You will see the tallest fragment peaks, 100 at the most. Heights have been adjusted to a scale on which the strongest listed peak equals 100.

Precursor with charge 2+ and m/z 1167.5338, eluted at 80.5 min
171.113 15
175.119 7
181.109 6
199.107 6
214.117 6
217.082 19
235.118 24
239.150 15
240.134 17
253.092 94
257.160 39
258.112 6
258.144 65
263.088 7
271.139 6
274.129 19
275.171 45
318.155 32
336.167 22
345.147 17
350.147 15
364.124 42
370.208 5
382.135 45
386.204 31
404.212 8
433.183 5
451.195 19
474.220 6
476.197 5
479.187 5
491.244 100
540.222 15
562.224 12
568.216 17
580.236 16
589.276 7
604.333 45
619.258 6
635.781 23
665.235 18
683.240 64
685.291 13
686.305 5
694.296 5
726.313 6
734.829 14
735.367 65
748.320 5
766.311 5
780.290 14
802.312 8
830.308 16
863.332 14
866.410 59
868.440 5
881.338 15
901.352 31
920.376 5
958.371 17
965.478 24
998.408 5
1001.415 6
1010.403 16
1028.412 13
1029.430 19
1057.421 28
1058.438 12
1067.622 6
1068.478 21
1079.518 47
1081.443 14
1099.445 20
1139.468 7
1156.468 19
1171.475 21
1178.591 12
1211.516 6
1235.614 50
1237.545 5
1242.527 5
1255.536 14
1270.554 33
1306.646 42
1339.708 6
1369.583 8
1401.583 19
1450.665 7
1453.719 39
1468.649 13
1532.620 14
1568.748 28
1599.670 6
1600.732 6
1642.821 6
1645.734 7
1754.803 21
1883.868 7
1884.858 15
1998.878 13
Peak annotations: y4 = 491.244 | b2 = 253.092 | b3 = 382.135 | b4 = 568.216 | b5 = 683.240 | b6 = 830.308 | b7 = 901.352 | b8 = 958.371 | b9 = 1057.421 | b10 = 1171.475 | b11 = 1270.554 | b11++ = 635.781 | y4-NH3 = 474.220 | b3-H2O = 364.124 | b5-H2O = 665.235 | a4 = 540.222 | a6 = 802.312 | int. GVN = 271.139 | int. GVNV = 370.208
Putative peptide: HDEWDFAGVNVIMLSEQTDK - 99%
Modified residues: none; Formula: C102H152N26O35S; Share of listed intensity explained: 30%; Bonds covered: 11 of 19; Specificity: one end was not made by the enzyme; Residues the ladder does not order: H1-D2, I12-E16, Q17-K20

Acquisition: The material is from Hyphomicrobium sp. MC8b. Sample conditions: strain: MC8b; material: cells; medium: mineral minimal medium; time: exponential phase; genome: PRJEB40967. Proteolysis: trypsin. Data acquired on Q Exactive HF.